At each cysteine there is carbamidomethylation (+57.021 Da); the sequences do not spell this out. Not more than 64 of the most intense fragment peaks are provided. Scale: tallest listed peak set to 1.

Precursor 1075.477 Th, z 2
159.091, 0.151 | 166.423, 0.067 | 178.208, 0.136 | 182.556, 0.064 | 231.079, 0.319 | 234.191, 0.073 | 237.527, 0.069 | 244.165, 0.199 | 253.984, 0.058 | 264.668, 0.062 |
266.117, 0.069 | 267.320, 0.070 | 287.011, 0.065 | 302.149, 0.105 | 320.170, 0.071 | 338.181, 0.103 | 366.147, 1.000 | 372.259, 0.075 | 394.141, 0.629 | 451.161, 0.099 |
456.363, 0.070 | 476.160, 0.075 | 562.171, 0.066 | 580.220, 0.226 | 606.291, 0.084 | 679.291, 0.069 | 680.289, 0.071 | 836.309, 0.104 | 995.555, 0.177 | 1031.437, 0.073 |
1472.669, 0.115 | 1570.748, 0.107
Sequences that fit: {"[Acetyl]-MGYWVDMDDPYVTYKPK": "40%"}
Precursor neutral mass: 2148.939 Da
Peak identities: 244.165 y2 | 372.259 y3 | 995.555 y8 | 1570.748 y13 | 231.079 b2 | 394.141 b3 | 580.220 b4 | 679.291 b5 | 366.147 a3 | 159.091 imm(W)

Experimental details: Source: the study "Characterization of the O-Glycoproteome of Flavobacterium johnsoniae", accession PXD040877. Derived from Flavobacterium johnsoniae UW101. Digestion enzyme: trypsin. For these measurements the instrument was Orbitrap Fusion Lumos.